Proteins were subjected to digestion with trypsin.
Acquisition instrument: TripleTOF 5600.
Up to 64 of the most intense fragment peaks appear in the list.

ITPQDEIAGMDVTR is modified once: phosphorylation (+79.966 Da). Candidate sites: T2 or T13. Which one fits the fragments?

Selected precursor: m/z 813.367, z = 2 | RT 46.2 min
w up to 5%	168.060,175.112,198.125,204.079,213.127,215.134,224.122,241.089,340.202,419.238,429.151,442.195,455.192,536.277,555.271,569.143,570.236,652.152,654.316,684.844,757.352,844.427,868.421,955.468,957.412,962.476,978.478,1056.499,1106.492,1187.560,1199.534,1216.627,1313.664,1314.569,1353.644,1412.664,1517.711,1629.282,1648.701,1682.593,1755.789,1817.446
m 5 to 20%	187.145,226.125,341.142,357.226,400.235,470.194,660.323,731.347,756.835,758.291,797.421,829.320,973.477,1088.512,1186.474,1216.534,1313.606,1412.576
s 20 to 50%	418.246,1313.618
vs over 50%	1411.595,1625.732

The modification resides on T13; written in full, ITPQDEIAGMDVT[Phospho]R. Putting the modification on T13 matches y6 at 758.291, y7 at 829.320 and y12 at 1411.595; putting it on T2 does not.

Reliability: 0.99
Marked peaks: 187.145: a2, 341.142: int. PQD, 357.226: y3-H3PO4, 442.195: int. TPQD, 555.271: b5, 570.236: y4, 660.323: y6-H3PO4, 731.347: y7-H3PO4, 756.835: y13++, 758.291: y6, 829.320: y7, 844.427: y8-H3PO4, 973.477: y9-H3PO4, 1056.499: b10, 1088.512: y10-H3PO4, 1186.474: y10, 1313.618: y12-H3PO4, 1353.644: b13-H3PO4, 1411.595: y12, 1625.732: precursor